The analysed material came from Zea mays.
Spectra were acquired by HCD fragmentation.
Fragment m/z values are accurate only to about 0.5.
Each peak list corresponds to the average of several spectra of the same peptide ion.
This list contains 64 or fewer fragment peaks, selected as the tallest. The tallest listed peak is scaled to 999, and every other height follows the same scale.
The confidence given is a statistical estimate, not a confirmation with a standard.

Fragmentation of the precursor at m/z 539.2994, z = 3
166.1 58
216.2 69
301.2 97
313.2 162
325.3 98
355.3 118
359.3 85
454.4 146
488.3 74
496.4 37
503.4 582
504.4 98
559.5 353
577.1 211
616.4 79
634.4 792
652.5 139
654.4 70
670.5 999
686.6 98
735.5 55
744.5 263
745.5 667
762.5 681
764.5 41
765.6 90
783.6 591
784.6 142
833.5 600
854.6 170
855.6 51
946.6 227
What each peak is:
ion	m/z
y4	503.4
y5	634.4
y6	762.5
y7	833.5
y8	946.6
b6	670.5
b7	783.6
b8	854.6
y5-H2O	616.4
y6-NH3	745.5
b3-H2O	325.3
b4-NH3	454.4
b6-H2O	652.5
b7-H2O	765.6
y13²⁺ or y6-H2O	744.5
y4 M+1	504.4
b7 M+1	784.6
b8 M+1	855.6
Best candidate: KLTQAQLAQMINEK 99%
Formula: C69H122N20O22S
Share of listed intensity explained: 81%
Backbone bonds with an ion: 5 of 13
Stretches of unproven order: K1-Q6, I11-K14